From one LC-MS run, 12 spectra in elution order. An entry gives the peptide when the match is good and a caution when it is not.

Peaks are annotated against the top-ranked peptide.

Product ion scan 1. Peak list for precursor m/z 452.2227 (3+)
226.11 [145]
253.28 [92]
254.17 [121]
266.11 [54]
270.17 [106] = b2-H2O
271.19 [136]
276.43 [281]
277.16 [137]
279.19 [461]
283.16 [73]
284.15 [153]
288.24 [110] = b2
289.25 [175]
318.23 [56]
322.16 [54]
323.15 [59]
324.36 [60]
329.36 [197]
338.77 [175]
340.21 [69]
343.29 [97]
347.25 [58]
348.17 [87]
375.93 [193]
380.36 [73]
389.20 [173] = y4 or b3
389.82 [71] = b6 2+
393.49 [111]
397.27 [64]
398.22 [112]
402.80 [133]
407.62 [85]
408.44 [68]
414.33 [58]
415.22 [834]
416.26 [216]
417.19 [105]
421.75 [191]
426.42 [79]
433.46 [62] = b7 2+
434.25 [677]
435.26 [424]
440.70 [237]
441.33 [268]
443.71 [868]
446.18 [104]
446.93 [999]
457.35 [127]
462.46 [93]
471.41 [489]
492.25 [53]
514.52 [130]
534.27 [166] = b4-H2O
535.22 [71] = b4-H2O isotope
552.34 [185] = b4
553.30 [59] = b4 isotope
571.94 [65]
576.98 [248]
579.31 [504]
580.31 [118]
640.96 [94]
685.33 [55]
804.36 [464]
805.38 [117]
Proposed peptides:
1. WTTYPESTVGTL	0.30
2. DATTIRYSVAEE	0.15
Another sequence also explains some of the peaks.

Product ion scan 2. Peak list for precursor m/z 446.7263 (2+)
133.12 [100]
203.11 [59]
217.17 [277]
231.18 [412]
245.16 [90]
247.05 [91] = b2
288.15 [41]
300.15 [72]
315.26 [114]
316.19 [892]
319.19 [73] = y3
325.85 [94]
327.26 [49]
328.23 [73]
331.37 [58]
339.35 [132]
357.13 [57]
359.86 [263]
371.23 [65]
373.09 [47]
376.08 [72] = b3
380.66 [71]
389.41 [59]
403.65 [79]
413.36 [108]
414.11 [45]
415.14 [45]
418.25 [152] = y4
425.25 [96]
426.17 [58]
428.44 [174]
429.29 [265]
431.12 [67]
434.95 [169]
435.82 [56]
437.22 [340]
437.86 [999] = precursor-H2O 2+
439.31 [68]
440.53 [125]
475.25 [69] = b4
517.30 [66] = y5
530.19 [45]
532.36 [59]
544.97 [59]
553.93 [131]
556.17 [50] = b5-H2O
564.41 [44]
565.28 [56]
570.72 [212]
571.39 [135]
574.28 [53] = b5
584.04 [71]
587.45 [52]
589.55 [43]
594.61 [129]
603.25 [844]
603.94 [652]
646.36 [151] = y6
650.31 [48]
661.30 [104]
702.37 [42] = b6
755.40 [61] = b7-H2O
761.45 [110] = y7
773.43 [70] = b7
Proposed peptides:
1. MDEVVKAT	0.99

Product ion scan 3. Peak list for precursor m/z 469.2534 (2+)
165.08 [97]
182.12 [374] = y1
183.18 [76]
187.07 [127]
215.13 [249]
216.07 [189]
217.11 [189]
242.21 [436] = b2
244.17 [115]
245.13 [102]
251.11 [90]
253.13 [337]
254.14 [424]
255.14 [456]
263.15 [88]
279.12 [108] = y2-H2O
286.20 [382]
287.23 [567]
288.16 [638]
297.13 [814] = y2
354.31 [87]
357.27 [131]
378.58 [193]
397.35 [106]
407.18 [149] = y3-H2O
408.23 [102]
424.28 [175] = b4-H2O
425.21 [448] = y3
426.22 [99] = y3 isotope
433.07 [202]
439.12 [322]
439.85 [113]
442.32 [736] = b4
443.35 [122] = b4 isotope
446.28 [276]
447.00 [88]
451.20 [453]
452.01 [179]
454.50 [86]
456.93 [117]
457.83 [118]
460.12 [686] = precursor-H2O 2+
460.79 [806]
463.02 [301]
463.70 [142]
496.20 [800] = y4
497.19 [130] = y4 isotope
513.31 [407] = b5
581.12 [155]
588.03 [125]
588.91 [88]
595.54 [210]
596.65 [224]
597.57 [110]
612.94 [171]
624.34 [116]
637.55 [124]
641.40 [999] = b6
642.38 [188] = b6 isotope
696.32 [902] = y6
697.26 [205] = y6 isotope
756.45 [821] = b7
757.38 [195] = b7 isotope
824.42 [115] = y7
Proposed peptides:
1. LKTVAQN(deam)Y	0.99

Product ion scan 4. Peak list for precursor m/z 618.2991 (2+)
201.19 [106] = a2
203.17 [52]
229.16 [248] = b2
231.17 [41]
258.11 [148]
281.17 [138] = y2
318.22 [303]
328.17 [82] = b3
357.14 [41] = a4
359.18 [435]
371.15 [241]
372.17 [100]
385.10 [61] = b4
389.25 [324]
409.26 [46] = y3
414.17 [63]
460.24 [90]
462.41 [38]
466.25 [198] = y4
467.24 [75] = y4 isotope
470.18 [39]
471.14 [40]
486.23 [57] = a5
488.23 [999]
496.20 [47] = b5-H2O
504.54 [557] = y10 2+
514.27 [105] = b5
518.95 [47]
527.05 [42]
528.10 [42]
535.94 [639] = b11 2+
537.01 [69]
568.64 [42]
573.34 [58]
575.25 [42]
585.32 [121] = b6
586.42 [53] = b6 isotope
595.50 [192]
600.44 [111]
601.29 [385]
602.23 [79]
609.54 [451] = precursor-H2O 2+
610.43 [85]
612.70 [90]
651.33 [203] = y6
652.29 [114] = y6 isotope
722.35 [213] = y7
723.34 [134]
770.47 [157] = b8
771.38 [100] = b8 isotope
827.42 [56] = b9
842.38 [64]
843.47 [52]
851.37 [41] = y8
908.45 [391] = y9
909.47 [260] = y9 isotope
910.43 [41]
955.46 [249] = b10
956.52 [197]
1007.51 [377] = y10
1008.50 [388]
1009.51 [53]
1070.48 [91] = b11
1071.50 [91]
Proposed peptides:
1. VEVGEAGQGKDF	0.99

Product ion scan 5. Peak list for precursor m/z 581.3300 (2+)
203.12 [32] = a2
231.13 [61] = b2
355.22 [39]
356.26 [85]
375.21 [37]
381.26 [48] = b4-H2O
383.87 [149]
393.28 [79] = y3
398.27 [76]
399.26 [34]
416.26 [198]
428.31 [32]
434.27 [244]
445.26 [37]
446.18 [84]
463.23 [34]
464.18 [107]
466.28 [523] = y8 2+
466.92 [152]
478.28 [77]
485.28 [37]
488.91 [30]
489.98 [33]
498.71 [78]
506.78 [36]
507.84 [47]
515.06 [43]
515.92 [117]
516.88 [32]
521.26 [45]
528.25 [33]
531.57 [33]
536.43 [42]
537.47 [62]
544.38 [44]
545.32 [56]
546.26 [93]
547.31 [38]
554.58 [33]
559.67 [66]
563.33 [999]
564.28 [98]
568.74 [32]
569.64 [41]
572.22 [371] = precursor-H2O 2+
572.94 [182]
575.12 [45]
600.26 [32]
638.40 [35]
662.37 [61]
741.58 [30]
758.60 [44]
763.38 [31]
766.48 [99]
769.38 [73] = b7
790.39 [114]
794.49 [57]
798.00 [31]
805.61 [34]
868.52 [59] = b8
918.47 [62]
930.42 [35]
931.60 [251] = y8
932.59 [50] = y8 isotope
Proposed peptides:
1. TEPAKLEVKF	0.98

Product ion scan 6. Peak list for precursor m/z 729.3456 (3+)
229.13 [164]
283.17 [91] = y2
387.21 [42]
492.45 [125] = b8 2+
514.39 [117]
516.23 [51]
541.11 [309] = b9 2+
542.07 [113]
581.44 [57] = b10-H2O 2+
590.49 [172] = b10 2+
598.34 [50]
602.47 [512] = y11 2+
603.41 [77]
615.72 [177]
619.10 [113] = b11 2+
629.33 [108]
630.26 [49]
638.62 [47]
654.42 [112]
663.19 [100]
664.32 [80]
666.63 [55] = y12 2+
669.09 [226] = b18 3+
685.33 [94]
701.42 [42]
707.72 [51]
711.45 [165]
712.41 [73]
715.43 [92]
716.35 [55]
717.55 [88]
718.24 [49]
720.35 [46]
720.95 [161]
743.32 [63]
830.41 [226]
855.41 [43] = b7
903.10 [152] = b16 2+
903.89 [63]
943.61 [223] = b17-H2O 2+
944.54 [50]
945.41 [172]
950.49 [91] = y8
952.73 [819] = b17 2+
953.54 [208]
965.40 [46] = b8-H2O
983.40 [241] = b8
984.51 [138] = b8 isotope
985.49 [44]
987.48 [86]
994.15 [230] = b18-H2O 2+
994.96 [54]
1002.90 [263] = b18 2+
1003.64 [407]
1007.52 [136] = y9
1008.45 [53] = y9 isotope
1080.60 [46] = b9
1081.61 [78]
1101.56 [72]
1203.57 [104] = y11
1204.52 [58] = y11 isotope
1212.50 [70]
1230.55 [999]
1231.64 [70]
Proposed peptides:
1. ETVHC(cam)DLQPVGPERGEVTY	0.90

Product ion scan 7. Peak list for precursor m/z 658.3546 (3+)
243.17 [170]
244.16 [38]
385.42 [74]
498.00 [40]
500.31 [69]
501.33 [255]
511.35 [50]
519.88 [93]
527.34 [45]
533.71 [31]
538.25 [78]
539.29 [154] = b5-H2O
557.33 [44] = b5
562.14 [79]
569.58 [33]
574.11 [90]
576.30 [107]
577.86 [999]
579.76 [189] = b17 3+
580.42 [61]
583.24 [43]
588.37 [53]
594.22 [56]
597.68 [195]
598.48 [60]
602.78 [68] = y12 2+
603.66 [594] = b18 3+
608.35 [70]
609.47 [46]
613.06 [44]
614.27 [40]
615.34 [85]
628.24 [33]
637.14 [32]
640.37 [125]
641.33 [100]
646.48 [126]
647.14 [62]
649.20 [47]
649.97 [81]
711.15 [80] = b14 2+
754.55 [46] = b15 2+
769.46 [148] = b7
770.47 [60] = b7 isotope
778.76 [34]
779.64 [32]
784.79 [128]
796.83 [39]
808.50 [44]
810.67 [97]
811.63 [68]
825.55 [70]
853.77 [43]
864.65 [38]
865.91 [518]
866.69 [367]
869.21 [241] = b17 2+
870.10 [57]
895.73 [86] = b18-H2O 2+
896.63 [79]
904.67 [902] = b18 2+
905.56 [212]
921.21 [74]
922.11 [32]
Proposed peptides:
1. TRAVEVLPKAGALNSNDAF	0.99

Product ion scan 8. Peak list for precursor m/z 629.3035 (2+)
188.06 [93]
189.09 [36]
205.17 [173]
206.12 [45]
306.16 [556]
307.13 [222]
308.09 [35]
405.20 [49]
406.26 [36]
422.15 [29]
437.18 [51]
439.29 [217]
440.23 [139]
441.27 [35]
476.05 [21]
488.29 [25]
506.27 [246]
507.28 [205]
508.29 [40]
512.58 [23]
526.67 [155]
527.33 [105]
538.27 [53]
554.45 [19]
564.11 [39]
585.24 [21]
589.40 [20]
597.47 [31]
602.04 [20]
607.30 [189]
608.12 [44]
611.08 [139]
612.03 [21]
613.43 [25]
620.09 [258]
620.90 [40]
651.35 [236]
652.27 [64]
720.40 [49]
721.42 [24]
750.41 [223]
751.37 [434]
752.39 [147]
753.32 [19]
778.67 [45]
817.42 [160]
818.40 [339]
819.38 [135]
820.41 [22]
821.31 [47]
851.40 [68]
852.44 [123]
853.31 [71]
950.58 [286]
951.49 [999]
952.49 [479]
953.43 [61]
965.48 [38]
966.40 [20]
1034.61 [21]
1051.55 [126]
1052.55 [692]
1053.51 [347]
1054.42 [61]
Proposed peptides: none found

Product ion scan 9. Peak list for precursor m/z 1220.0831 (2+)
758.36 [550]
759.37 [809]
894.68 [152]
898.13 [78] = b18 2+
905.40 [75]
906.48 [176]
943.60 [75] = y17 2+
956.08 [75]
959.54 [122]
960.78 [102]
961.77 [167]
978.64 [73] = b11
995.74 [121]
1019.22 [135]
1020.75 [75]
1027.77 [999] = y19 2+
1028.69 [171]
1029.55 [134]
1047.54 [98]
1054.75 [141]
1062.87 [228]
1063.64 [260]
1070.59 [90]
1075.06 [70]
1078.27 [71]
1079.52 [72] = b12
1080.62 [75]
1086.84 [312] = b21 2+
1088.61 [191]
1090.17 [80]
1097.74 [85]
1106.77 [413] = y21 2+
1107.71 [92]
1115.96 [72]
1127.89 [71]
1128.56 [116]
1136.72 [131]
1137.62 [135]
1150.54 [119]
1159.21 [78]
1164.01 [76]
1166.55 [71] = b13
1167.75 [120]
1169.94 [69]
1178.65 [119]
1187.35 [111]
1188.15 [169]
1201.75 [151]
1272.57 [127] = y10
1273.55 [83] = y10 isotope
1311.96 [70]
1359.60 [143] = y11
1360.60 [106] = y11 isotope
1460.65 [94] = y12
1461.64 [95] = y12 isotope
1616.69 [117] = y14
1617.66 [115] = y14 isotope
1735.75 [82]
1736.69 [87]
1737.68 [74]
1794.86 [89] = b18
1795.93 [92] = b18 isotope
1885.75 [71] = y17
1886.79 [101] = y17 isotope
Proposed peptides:
1. LISAPAGPDGVTSPM(ox)REVDFDTF with an M+1 precursor	0.95

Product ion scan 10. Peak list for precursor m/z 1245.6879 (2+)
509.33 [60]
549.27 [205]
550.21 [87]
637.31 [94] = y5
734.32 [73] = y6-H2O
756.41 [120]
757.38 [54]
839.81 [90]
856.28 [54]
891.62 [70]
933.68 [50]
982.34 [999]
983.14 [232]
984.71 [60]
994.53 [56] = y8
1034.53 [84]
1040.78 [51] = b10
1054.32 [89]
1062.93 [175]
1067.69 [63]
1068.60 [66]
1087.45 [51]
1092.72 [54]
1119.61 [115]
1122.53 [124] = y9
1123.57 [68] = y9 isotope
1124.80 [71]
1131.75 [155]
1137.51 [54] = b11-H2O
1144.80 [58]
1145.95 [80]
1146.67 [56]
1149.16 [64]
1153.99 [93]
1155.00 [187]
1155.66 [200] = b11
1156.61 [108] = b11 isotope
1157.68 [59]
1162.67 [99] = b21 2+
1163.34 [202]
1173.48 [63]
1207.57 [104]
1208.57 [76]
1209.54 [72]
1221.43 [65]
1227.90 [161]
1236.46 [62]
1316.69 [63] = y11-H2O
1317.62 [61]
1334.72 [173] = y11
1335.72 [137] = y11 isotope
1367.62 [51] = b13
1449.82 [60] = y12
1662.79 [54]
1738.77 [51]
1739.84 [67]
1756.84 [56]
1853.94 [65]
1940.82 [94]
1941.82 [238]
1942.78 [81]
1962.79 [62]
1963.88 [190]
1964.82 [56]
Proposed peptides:
1. VEKGTQGKIVDLVKELDRDTVF with an M+1 precursor	0.90

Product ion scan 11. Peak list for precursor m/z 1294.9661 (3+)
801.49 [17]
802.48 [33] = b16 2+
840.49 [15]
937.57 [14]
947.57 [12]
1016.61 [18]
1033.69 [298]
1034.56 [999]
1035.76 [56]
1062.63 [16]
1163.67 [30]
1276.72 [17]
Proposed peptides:
1. DIQMTQSPSTLSASVGDRVTITC(cam)RASQSIN(deam)TWLAW with an M+1 precursor	0.30
2. DIQMTQ(deam)SPSTLSASVGDRVTITC(cam)RASQSINTWLAW with an M+1 precursor	0.10
3. DIQ(deam)MTQSPSTLSASVGDRVTITC(cam)RASQSINTWLAW with an M+1 precursor	0.10
4. DIQMTQSPSTLSASVGDRVTITC(cam)RASQ(deam)SINTWLAW with an M+1 precursor	0.05

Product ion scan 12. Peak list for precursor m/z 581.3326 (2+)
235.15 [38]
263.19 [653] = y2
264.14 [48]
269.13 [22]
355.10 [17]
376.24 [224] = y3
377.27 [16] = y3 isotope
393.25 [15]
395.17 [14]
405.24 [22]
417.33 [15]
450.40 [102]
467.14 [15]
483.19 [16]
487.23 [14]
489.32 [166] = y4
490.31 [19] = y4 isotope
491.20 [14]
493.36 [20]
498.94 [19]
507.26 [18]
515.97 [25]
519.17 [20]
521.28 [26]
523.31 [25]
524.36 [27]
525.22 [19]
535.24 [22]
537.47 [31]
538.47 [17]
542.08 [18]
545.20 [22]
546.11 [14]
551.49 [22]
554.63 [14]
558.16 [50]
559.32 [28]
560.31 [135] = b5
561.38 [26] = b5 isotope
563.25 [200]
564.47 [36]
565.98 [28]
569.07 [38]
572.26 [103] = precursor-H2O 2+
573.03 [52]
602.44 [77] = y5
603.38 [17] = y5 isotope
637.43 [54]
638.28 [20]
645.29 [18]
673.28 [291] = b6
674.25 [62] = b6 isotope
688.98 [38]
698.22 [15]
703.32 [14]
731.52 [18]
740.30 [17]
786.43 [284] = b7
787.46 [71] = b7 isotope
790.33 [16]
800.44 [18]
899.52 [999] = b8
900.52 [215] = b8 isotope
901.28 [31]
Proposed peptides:
1. LGEM(ox)ILLLPF	0.90

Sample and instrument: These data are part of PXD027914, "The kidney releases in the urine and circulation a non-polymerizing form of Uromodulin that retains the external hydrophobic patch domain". The biological source of the sample is Homo sapiens. Enzymatic digestion was performed using chymotrypsin. Note that fragmentation was by CID. Fragment tolerance: 0.5 m/z.